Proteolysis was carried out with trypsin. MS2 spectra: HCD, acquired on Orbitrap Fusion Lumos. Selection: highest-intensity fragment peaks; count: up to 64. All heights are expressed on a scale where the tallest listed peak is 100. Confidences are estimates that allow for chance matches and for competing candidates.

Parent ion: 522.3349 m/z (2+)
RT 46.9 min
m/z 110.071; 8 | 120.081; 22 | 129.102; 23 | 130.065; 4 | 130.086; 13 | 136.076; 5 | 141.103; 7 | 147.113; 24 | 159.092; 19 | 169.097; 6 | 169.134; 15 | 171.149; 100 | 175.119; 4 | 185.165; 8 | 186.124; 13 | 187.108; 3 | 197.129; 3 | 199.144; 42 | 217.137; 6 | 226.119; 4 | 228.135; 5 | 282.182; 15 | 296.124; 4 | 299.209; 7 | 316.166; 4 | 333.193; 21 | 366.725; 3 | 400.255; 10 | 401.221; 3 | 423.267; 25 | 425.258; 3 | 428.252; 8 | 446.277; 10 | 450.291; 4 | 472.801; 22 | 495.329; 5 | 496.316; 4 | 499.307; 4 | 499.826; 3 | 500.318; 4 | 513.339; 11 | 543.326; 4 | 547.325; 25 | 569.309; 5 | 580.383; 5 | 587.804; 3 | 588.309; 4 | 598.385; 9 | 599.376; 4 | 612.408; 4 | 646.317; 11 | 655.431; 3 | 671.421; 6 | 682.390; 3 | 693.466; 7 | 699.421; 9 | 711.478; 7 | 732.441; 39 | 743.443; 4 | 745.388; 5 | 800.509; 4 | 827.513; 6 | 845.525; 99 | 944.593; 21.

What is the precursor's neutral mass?
Subtract 1.00728 from the m/z and multiply the result by 2: 1042.655 Da.

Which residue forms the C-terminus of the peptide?
The residue is lysine (K).

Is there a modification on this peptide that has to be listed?
Yep: carbamidomethylation on K4.

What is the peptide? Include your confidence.
VVLK(+57.02)TLWK [90%]

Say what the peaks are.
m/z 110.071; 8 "none" | 120.081; 22 "none" | 129.102; 23 "y1-H2O" | 130.065; 4 "none" | 130.086; 13 "y1-NH3" | 136.076; 5 "none" | 141.103; 7 "none" | 147.113; 24 "y1" | 159.092; 19 "Imm-W" | 169.097; 6 "none" | 169.134; 15 "none" | 171.149; 100 "a2" | 175.119; 4 "none" | 185.165; 8 "none" | 186.124; 13 "none" | 187.108; 3 "none" | 197.129; 3 "none" | 199.144; 42 "b2" | 217.137; 6 "none" | 226.119; 4 "none" | 228.135; 5 "none" | 282.182; 15 "none" | 296.124; 4 "none" | 299.209; 7 "internal LK(+57.02)" | 316.166; 4 "y2-NH3" | 333.193; 21 "y2" | 366.725; 3 "y5++" | 400.255; 10 "internal LK(+57.02)T" | 401.221; 3 "internal TLW" | 423.267; 25 "y6++" | 425.258; 3 "none" | 428.252; 8 "none" | 446.277; 10 "y3" | 450.291; 4 "none" | 472.801; 22 "y7++" | 495.329; 5 "none" | 496.316; 4 "none" | 499.307; 4 "none" | 499.826; 3 "none" | 500.318; 4 "none" | 513.339; 11 "internal LK(+57.02)TL" | 543.326; 4 "none" | 547.325; 25 "y4" | 569.309; 5 "none" | 580.383; 5 "b5-H2O" | 587.804; 3 "none" | 588.309; 4 "none" | 598.385; 9 "none" | 599.376; 4 "none" | 612.408; 4 "none" | 646.317; 11 "none" | 655.431; 3 "none" | 671.421; 6 "none" | 682.390; 3 "none" | 693.466; 7 "b6-H2O" | 699.421; 9 "none" | 711.478; 7 "b6" | 732.441; 39 "y5" | 743.443; 4 "none" | 745.388; 5 "none" | 800.509; 4 "none" | 827.513; 6 "y6-H2O" | 845.525; 99 "y6" | 944.593; 21 "y7".

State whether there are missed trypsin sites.
Zero missed sites.